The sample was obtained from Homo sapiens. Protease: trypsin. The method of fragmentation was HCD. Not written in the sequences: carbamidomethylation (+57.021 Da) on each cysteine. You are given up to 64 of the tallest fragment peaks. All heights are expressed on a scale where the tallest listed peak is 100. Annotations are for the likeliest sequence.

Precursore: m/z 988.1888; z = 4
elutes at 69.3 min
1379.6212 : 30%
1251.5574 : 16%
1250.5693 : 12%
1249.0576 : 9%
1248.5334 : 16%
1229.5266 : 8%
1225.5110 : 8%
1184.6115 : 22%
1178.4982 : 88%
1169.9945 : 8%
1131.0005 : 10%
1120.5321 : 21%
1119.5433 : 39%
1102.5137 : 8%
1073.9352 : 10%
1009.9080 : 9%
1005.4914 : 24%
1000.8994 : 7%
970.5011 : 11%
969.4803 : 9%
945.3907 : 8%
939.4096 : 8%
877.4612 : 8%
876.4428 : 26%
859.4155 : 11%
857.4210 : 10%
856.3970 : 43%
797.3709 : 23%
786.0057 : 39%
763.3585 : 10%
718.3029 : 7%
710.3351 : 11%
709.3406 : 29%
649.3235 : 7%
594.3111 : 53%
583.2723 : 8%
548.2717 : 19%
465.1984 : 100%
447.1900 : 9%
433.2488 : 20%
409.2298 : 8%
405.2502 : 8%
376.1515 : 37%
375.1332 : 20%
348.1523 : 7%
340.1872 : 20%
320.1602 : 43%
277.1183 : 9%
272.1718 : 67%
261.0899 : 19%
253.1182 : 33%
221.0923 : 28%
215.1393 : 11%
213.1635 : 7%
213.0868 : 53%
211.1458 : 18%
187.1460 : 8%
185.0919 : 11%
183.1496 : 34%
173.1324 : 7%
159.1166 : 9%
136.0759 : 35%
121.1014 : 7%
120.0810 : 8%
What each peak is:
- 272.1718: y2
- 409.2298: y3
- 594.3111: y5
- 709.3406: y6
- 856.3970: y7
- 969.4803: y8
- 1178.4982: y20++
- 786.0057: y20+++
- 221.0923: b2
- 320.1602: b3
- 433.2488: b4
- 548.2717: b5
- 649.3235: b6
- 763.3585: b7
- 876.4428: b8
- 1005.4914: b9
- 1119.5433: b10
- 1250.5693: b11
- 1379.6212: b12
- 1169.9945: y20-NH3++
- 859.4155: b8-NH3
- 1102.5137: b10-NH3
- 405.2502: a4
- 183.1496: PL-CO internal
- 187.1460: LT-CO internal
- 211.1458: PL internal
- 215.1393: LT internal
- 261.0899: ME internal
- 340.1872: PLE internal
- 375.1332: ENM internal
- 583.2723: PLEQD internal
- 120.0810: immonium F
- 136.0759: immonium Y
Leading candidate: YGVLDTNIENMELTPLEQDDEDDDNTLFDANHPR with an M+1 precursor - 0.90
PTMs: none
Elemental formula: C166H250N44O66S
Monoisotopic mass: 3947.7280 Da
Bonds covered: 18 of 33
Protein: Membrane protein FAM174A (FAM174A, Q8TBP5)
Species: Homo sapiens
Measured neutral mass: 3948.726 Da (M+1 peak)